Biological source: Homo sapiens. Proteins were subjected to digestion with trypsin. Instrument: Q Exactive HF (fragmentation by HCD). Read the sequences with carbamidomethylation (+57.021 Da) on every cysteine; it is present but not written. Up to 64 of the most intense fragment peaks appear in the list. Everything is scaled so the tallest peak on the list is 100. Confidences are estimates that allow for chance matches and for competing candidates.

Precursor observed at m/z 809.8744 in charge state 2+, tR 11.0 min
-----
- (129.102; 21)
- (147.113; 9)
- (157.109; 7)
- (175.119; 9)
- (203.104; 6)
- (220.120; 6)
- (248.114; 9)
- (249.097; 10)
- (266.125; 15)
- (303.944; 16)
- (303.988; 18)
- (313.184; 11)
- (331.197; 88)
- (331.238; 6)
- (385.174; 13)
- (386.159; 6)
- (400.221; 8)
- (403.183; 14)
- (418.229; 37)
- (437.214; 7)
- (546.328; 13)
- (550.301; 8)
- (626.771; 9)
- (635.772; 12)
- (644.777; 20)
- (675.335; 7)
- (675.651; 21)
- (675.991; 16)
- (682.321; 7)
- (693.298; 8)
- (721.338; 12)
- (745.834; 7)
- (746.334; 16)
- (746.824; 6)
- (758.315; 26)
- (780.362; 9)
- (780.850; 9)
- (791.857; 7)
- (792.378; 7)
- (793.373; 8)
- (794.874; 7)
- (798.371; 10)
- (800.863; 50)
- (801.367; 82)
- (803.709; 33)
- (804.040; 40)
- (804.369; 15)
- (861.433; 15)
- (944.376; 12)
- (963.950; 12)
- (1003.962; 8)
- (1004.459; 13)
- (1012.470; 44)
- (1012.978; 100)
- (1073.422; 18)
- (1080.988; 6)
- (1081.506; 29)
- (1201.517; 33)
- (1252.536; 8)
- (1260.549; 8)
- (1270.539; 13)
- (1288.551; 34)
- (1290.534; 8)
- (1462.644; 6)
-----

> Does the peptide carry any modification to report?
No, there is none to report.

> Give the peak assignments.
  147.113 y1+ +K
  331.197 y3+ +PS
  418.229 y4+ +S
  546.328 y5+ +K
  861.433 y8+ +GEE
  1462.644 y13+
  758.315 b6+
  944.376 b8+ +GE
  1073.422 b9+ +E
  1201.517 b10+ +K
  1288.551 b11+ +S
  644.777 b11++
  693.298 b12++ +P
  129.102 y1-H2O+
  313.184 y3-H2O+
  400.221 y4-H2O+
  1270.539 b11-H2O+
  635.772 b11-H2O++
  1260.549 a11+
  800.863 parent-H2O++
  801.367 parent-NH3++

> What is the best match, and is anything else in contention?
RPMEEDGEEKSPSK
Probability correct: 99%